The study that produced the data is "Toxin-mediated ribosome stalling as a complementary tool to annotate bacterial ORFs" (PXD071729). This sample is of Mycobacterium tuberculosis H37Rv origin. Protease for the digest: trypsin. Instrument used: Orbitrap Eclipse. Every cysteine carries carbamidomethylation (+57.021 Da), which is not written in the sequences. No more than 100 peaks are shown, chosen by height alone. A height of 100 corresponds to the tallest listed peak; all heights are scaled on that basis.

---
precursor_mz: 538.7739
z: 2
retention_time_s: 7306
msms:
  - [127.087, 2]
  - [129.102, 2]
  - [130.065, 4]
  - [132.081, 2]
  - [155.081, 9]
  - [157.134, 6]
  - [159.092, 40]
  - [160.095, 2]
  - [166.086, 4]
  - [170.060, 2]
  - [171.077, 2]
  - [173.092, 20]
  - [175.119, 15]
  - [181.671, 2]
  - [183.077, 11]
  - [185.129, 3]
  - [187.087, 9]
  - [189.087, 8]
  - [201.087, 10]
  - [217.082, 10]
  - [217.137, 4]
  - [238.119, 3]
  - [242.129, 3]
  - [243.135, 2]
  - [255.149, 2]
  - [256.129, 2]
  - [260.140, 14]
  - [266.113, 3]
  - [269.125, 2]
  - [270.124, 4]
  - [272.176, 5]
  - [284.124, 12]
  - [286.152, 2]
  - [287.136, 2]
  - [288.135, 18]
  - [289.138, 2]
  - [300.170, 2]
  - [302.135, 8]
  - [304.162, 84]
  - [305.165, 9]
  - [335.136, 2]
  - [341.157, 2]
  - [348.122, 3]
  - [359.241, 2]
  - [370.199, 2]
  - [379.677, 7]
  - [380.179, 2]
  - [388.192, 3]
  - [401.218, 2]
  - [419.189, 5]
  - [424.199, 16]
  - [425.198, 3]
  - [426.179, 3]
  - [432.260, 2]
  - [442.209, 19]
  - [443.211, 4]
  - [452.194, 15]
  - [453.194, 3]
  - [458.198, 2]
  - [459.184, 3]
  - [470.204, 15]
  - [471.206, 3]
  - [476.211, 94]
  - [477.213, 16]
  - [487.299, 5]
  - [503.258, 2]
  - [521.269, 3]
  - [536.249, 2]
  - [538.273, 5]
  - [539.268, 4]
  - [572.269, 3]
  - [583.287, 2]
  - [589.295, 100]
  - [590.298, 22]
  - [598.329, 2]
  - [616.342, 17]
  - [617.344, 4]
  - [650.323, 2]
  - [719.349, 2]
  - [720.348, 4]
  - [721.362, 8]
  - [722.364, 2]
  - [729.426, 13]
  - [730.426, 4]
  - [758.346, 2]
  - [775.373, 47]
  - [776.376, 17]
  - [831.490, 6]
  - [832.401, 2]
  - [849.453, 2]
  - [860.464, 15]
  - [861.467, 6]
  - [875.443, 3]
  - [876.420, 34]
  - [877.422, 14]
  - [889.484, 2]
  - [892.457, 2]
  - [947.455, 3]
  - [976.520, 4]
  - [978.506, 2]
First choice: SEMIEQALR (90%)
Elemental formula: C44H77N13O16S
Mass error: +0.0 ppm
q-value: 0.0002
Species: Mycobacterium tuberculosis
What each peak is: 616.34 [y5] | 175.12 [y1] | 860.46 [y7] | 729.43 [y6] | 217.08 [b2] | 189.09 [a2] | 861.47 [y7 13C] | 487.30 [y4] | 730.43 [y6 13C] | 617.34 [y5 13C] | 348.12 [b3] | 359.24 [y3] | 598.33 [y5-H2O]
Probable co-eluting peptide: EATWLGDER (2+, m/z 538.75): 201.09 [b2] | 302.14 [b3] | 304.16 [y2] | 419.19 [y3] | 476.21 [y4] | 589.30 [y5] | 775.37 [y6] | 876.42 [y7] | 947.46 [y8]